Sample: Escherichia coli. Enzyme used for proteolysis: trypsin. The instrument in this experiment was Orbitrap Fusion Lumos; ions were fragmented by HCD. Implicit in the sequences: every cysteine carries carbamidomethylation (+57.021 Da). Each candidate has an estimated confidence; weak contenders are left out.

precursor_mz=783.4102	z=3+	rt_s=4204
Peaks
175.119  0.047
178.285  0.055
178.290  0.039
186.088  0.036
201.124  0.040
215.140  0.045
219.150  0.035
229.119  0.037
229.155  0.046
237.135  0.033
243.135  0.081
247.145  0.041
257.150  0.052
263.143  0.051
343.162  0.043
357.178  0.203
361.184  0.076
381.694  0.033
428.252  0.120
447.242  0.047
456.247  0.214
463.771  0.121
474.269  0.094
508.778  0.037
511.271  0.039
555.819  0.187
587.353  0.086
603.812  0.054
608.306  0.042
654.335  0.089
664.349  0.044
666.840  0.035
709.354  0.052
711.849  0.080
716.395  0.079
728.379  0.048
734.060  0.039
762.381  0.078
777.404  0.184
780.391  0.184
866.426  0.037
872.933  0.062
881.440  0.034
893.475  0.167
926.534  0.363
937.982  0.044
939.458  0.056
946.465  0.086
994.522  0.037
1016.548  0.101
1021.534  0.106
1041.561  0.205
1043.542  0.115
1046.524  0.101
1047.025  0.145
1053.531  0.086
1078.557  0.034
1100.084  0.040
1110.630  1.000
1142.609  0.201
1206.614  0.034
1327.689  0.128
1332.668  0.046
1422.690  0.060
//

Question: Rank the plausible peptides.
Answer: VHEELTALQGQTDPLEIIADR (prob. 99%)

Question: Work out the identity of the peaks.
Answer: 175.119 is y1; 186.088 is int QG; 215.140 is int LT; 237.135 is b2; 243.135 is int EL; 361.184 is y3; 381.694 is b7-18(2+); 447.242 is b8(2+); 463.771 is y8(2+); 474.269 is y4; 511.271 is b9(2+); 587.353 is y5; 603.812 is b11(2+); 608.306 is b5; 654.335 is b12(2+); 664.349 is y12(2+); 709.354 is b6; 711.849 is b13(2+); 716.395 is y6; 728.379 is y13(2+); 762.381 is b7-18; 777.404 is parent-18(3+); 780.391 is b7; 872.933 is b16-17(2+); 881.440 is b16(2+); 893.475 is b8; 926.534 is y8; 937.982 is b17(2+); 994.522 is b18(2+); 1021.534 is b9; 1041.561 is y9; 1078.557 is b10; 1142.609 is y10; 1206.614 is b11; 1327.689 is y12; 1422.690 is b13